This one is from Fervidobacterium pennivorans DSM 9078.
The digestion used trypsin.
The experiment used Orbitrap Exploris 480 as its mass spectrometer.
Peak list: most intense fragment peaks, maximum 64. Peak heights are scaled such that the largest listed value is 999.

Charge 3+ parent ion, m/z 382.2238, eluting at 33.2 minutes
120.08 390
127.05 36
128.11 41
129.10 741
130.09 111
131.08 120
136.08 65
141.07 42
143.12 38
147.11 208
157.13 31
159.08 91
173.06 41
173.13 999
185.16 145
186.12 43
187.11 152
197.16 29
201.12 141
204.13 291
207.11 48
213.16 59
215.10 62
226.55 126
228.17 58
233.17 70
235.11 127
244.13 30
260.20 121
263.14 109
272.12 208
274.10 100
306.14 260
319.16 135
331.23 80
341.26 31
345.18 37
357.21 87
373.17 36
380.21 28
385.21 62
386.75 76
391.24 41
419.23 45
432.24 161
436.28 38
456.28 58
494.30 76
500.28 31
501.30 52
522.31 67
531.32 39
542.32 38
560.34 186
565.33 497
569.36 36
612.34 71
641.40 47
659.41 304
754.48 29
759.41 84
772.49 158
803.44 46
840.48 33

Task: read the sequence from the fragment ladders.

The precursor sits at m/z 382.2238 with charge 3+, so the neutral mass is 1143.650 Da.

From the C-terminus, the y series, with water plus one proton (19.018) as its origin:
y1 147.11: +128.09 = K
y2 204.13: +57.02 = G
y3 319.16: +115.03 = D
y4 432.24: +113.08 = L/I
y5 560.34: +128.10 = K
y6 659.41: +99.07 = V
y7 772.49: +113.08 = L/I
Spacing between the final y ion and MH+: 372.17 = tentatively W + W

Beginning at a proton (1.007), read the b ions from the N-terminus:
b2 159.08: +158.07 = possibly A + S, or G + T (order not shown)
b3 274.10: +115.02 = D
b4 373.17: +99.07 = V

Putting the steps together: {158.07}DVLVKLDGK. This is not a full sequence. Read L as L or I.

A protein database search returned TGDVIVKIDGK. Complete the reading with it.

TG accounts for the 158.07 gap (calc. 158.069).
Whole peptide: calculated 1143.650 Da, measured 1143.650.

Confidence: very high
Peaks accounted for: 129.10 is y1-H2O; 130.09 is y1-NH3; 131.08 is a2; 141.07 is b2-H2O; 147.11 is y1; 159.08 is b2; 186.12 is y2-H2O; 187.11 is y2-NH3; 204.13 is y2; 272.12 is int(GDV); 274.10 is b3; 319.16 is y3; 341.26 is int(IVK); 345.18 is a4; 357.21 is b7^2+; 373.17 is b4; 385.21 is int(GDVI); 386.75 is y7^2+; 432.24 is y4; 436.28 is y8^2+; 456.28 is int(VKID); 522.31 is y10^2+; 542.32 is y5-H2O; 560.34 is y5; 641.40 is y6-H2O; 659.41 is y6; 754.48 is y7-H2O; 772.49 is y7